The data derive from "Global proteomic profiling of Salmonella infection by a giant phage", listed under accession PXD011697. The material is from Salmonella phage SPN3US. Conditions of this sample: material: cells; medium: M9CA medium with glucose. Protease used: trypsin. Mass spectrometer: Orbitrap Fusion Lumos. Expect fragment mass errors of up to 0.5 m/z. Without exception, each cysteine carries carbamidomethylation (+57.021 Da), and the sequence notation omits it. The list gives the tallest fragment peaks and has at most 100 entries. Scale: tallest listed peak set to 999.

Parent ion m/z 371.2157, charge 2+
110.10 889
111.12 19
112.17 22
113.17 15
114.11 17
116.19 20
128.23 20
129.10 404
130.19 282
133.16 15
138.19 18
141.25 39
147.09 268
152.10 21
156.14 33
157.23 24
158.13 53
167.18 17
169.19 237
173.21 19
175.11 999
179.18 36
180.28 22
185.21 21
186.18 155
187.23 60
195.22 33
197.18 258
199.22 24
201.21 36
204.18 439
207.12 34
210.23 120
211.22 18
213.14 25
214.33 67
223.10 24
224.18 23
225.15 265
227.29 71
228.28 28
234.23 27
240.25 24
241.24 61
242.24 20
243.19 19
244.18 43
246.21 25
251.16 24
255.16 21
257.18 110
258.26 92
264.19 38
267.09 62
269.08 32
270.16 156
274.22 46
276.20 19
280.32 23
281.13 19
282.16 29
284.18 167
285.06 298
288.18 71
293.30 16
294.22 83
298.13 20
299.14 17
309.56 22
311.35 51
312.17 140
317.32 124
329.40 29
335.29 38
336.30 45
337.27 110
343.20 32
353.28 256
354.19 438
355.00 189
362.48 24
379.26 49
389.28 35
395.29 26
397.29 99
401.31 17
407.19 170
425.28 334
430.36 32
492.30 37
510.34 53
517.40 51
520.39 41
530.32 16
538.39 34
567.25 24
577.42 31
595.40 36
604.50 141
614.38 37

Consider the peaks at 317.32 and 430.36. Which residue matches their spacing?
Gap: 113.04 | Match: leucine or isoleucine (L/I) | Residue mass: 113.08

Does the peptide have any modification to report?
None.

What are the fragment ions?
147.09 (y1) | 204.18 (y2) | 317.32 (y3) | 430.36 (y4) | 517.40 (y5) | 604.50 (y6) | 225.15 (b2) | 312.17 (b3) | 425.28 (b4) | 538.39 (b5) | 595.40 (b6) | 129.10 (y1-H2O) | 186.18 (y2-H2O) | 207.12 (b2-H2O) | 407.19 (b4-H2O) | 520.39 (b5-H2O) | 577.42 (b6-H2O) | 197.18 (a2) | 284.18 (a3) | 397.29 (a4)

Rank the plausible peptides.
HSSLLGK
Chance of being right: 99%
Also possible: -